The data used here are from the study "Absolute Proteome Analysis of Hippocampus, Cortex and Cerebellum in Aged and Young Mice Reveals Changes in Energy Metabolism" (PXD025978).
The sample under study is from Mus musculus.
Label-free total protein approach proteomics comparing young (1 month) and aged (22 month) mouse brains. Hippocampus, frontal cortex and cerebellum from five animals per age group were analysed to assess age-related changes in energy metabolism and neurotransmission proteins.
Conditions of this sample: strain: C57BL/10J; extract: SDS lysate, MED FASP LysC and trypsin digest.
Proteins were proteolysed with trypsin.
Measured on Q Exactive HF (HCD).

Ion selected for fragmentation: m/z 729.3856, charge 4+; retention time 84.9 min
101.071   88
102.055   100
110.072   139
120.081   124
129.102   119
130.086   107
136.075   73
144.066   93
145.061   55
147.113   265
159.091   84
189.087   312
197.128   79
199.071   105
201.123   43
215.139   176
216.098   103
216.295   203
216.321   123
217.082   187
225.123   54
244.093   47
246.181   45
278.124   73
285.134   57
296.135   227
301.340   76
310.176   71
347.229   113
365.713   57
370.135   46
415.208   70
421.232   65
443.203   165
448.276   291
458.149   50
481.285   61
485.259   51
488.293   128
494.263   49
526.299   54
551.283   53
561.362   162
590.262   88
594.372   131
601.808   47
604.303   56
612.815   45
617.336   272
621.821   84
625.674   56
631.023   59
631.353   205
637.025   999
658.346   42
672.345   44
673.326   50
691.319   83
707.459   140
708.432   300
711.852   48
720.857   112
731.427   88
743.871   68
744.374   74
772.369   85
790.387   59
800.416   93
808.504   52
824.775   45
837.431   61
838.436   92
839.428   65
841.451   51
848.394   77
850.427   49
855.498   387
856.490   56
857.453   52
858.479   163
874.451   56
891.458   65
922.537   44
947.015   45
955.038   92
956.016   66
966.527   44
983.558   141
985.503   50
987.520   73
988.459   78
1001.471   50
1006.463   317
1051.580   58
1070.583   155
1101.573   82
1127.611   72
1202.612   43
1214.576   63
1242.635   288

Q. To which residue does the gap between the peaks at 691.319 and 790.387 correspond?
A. The separation is 99.068, consistent with valine (V) at residue mass 99.068.

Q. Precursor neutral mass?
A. Evaluating 4 × (m/z − 1.00728) gives 2913.513 Da.

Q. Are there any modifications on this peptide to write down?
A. No.

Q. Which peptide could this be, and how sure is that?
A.
1) ASHFFTVTDPRNILLTNEQLENARK (very high, 99%)

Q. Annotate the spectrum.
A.
immonium Q: 101.071
immonium E: 102.055
immonium H: 110.072
immonium F: 120.081
y1-H2O: 129.102
y1-NH3: 130.086
y1: 147.113
b3-H2O: 278.124
b3: 296.135
y6^2: 365.713
a4: 415.208
y7-NH3^2: 421.232
b4: 443.203
int. PRNI: 481.285
y8-H2O^2: 485.259
y4: 488.293
y8^2: 494.263
y9^2: 551.283
int. PRNIL: 594.372
y10^2: 601.808
y5: 617.336
y16^3: 637.025
y11^2: 658.346
b6: 691.319
int. PRNILL: 707.459
b13^2: 743.871
b13^2 iso1: 744.374
b7-H2O: 772.369
b7: 790.387
b14^2: 800.416
y21^3: 824.775
y7-NH3: 841.451
y7: 858.479
y16^2: 955.038
y8: 987.520
b9-H2O: 988.459
b9: 1006.463
y10: 1202.612

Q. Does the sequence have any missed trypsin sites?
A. The chain stayed uncut after R11 and R24, which makes 2.